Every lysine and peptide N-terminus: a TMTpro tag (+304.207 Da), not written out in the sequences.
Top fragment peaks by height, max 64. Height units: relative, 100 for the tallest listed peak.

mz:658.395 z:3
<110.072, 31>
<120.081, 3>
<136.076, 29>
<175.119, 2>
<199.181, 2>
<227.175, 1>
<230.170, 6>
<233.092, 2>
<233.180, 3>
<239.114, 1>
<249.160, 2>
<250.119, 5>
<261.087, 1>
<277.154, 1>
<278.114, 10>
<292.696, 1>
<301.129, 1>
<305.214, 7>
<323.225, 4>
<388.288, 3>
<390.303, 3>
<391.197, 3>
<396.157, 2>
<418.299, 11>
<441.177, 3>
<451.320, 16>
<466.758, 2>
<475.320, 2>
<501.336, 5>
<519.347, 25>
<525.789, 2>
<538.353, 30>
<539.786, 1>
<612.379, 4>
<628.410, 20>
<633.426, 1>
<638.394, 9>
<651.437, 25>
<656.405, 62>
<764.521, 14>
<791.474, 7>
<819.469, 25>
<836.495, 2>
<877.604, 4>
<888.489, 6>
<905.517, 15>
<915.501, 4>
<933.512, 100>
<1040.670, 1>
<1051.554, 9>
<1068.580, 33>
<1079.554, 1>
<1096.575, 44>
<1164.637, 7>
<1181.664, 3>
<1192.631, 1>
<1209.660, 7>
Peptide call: ITHYNYLILSK (0.99)
Elemental formula: C81[13C]14H151N17[15N]4O23
Theoretical neutral mass: 1972.1643 Da
Backbone bonds with an ion: 10 of 10
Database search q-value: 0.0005
Order not shown by the fragments: none
Fragment ions:
b5	933.512
b3	656.405
b6	1096.575
a6	1068.580
imm(H)	110.072
y2	538.353
imm(Y)	136.076
b4	819.469
y3	651.437
b2	519.347
a3	628.410
y1	451.320
a5	905.517
y4	764.521
b1	418.299
internal YN	278.114
b3-18	638.394
b7	1209.660
a4	791.474
whole tag	305.214
b2-18	501.336
internal YN-28	250.119
y5	877.604
b5-18	915.501
a7	1181.664
a1	390.303
internal NYL	391.197
internal YNY	441.177
internal LI-28	199.181
internal YL-28	249.160
internal YL	277.154
b6-18^2+	539.786
internal TH	239.114
b6-17	1079.554
b7-17	1192.631
internal LI	227.175
internal HY	301.129
y3-18	633.426
y6	1040.670

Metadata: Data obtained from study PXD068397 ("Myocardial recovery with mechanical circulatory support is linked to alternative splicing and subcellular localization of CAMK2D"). organism=Homo sapiens. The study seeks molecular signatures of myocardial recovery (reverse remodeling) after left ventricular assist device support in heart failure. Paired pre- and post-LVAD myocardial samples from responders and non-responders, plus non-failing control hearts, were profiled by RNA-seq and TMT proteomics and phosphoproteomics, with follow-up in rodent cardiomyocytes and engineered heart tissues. Digested with trypsin. The instrument in this experiment was Q Exactive HF-X. Peaks come from MaxQuant's processed lists, in which most multiply charged fragments are given as 1+.